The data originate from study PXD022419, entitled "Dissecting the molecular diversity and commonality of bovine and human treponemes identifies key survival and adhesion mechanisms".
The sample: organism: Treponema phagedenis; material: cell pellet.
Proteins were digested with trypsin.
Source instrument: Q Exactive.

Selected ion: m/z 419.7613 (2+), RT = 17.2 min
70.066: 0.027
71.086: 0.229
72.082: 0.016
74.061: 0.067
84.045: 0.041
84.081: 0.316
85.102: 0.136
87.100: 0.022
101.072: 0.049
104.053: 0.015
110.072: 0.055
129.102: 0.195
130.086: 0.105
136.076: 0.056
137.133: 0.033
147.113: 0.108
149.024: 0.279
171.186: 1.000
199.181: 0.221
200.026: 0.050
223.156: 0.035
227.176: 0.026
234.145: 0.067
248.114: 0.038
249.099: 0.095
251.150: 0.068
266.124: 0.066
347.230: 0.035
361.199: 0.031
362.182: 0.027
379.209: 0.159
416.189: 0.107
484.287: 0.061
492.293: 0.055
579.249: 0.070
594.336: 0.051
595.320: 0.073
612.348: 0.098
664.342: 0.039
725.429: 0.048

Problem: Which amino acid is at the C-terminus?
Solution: Lysine, K.

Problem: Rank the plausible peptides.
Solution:
  IIQHISK (0.99)

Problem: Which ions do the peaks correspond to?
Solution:
147.113,y1
234.145,y2
347.230,y3
484.287,y4
612.348,y5
725.429,y6
227.176,b2
492.293,b4
129.102,y1-H2O
130.086,y1-NH3
594.336,y5-H2O
595.320,y5-NH3
199.181,a2
379.209,int. IQH
84.045,Q-NH3 immonium
84.081,K-NH3 immonium
101.072,Q immonium
110.072,H immonium

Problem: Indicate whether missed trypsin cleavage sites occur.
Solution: No, none.

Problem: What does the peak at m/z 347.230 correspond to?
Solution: The signal at m/z 347.230 is annotated y3: the last 3 residues (ISK), charge 1+.

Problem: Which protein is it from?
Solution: Uncharacterized protein (FUT82_11700, A0A0B7GUJ0, Treponema phagedenis), residues 252 to 258.